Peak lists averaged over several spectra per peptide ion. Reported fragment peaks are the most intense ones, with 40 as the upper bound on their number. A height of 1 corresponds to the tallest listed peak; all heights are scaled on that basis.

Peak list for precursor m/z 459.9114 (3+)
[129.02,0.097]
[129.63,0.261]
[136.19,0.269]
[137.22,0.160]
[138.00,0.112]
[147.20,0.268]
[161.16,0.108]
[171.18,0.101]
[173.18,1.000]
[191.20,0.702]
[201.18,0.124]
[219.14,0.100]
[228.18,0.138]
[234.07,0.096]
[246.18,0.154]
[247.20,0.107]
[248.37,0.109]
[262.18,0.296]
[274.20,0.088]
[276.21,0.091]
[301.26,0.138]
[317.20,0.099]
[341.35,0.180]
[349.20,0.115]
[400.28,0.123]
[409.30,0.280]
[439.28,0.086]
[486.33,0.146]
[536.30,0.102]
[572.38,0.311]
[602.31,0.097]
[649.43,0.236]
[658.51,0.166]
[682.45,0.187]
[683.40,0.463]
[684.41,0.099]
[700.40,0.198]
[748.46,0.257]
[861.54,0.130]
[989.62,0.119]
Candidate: TVTSGAIVYHMAK
Confidence: 0.99
Calculated monoisotopic mass: 1376.7122 Da
Cleavages seen: 8 of 12
Order not shown by the fragments: T1-V2, T3-S4, G5-A6, M11-A12
Annotated peaks: immonium Y at 136.19; y1 at 147.20; a2 at 173.18; b2 at 201.18; a3 at 274.20; y3 at 349.20; y4 at 486.33; y5 at 649.43; y6 at 748.46; y7 at 861.54; y9 at 989.62

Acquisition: Source species: Zea mays. The data were collected using HCD fragmentation. Fragments were measured at unit resolution, so match them within 0.5 m/z.